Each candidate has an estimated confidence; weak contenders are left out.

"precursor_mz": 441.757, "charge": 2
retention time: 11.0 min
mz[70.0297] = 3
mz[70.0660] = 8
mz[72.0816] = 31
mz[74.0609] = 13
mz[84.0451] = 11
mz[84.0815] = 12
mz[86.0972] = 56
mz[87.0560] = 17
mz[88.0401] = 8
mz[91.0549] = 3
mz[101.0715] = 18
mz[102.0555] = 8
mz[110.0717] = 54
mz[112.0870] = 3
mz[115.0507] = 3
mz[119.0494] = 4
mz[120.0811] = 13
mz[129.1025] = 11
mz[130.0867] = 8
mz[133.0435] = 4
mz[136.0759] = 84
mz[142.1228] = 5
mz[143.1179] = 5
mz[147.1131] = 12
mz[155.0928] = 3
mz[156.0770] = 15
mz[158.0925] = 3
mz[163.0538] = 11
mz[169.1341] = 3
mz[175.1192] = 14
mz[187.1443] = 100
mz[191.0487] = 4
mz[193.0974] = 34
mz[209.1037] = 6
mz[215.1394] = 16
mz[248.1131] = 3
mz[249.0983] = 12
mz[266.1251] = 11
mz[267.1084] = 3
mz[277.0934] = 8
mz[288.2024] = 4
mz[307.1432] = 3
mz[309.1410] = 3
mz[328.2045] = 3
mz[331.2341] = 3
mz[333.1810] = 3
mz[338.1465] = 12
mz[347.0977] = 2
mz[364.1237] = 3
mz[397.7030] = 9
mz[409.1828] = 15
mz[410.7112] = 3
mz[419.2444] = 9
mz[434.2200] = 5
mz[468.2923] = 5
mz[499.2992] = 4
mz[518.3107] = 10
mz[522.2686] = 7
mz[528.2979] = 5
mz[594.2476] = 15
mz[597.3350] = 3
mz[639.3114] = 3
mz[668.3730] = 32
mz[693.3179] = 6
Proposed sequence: TIAEHALK
Estimated confidence: 99%
Calculated monoisotopic mass: 881.4971 Da
Cleavages seen: 5 of 7
Precursor neutral mass: 881.499 Da
Residues whose order the peaks leave open: T1-I2, A6-L7
Peaks accounted for: 147.1131 y1 | 331.2341 y3 | 468.2923 y4 | 597.3350 y5 | 668.3730 y6 | 215.1394 b2 | 129.1025 y1-H2O | 130.0867 y1-NH3 | 74.0609 a1 | 187.1443 a2 | 338.1465 int(AEH) | 409.1828 int(AEHA) | 84.0451 imm. E-H2O | 84.0815 imm. K-NH3 | 86.0972 imm. L/I | 102.0555 imm. E | 110.0717 imm. H

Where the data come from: Proteolysis: trypsin. Fragmentation was carried out by HCD.